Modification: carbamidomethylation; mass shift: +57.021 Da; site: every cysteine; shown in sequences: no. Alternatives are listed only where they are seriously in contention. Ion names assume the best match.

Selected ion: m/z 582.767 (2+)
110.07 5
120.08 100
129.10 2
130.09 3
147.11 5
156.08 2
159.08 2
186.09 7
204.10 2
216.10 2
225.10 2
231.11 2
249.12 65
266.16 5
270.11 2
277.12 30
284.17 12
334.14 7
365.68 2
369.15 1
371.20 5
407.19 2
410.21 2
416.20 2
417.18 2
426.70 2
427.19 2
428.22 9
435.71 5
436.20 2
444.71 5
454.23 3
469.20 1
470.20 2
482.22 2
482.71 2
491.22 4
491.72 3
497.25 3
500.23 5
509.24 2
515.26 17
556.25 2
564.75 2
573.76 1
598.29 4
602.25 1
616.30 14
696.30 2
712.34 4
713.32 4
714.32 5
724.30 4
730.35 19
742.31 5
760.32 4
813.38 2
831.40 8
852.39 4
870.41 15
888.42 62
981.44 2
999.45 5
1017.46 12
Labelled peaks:
  147.11 y1
  284.17 y2
  371.20 y3
  428.22 y4
  515.26 y5
  616.30 y6
  730.35 y7
  365.68 y7(2+)
  831.40 y8
  416.20 y8(2+)
  888.42 y9
  444.71 y9(2+)
  1017.46 y10
  509.24 y10(2+)
  277.12 b2
  334.14 b3
  129.10 y1-H2O
  130.09 y1-NH3
  266.16 y2-H2O
  410.21 y4-H2O
  497.25 y5-H2O
  598.29 y6-H2O
  712.34 y7-H2O
  713.32 y7-NH3
  813.38 y8-H2O
  407.19 y8-H2O(2+)
  870.41 y9-H2O
  435.71 y9-H2O(2+)
  436.20 y9-NH3(2+)
  999.45 y10-H2O
  500.23 y10-H2O(2+)
  417.18 b4-H2O
  249.12 a2
  573.76 precursor-H2O(2+)
  159.08 int. GT
  216.10 int. TN
  225.10 int. SH
  369.15 int. SGSH
  110.07 immonium H
  120.08 immonium F
Call: FEGTNTSGSHK
P(correct): 0.99
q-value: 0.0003; Source protein: tryptophan synthase (GQ588_08295, A0A857DH23); Position in protein: 105-115; Precursor neutral mass: 1163.519 Da

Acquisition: Enzyme used for proteolysis: trypsin. Tandem mass spectra were obtained on Orbitrap Exploris 480 by means of HCD fragmentation.